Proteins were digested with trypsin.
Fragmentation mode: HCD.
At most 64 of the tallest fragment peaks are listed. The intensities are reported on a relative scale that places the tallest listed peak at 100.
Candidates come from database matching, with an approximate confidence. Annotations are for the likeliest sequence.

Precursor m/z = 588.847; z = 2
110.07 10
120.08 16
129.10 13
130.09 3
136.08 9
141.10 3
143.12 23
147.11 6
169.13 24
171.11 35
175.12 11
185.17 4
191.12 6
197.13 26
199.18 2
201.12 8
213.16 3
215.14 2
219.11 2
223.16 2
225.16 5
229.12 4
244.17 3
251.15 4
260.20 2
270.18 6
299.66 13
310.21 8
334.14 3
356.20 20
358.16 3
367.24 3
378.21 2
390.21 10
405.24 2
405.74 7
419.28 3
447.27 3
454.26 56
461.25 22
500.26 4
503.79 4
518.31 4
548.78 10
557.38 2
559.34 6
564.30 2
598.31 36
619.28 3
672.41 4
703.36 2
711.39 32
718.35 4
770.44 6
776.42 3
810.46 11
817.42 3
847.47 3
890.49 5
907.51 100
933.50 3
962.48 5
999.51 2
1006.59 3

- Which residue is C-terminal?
  Arginine (R)

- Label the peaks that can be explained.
  imm. H	110.07
a2	143.12
internal VP-CO	169.13
b2	171.11
y1	175.12
internal LV-CO	185.17
internal VP	197.13
internal LV	213.16
internal LH-CO	223.16
internal LH	251.15
b3	270.18
y6^2+	299.66
internal LVP	310.21
y7^2+	356.20
b4	367.24
y4	390.21
y8^2+	405.74
internal PVLH	447.27
y9^2+	454.26
y5	461.25
y10^2+	503.79
internal PVLHA	518.31
y6	598.31
y7	711.39
y8	810.46
y9-NH3	890.49
y9	907.51
y10	1006.59

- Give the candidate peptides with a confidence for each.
  GLVPVLHAGSAR, probability 99%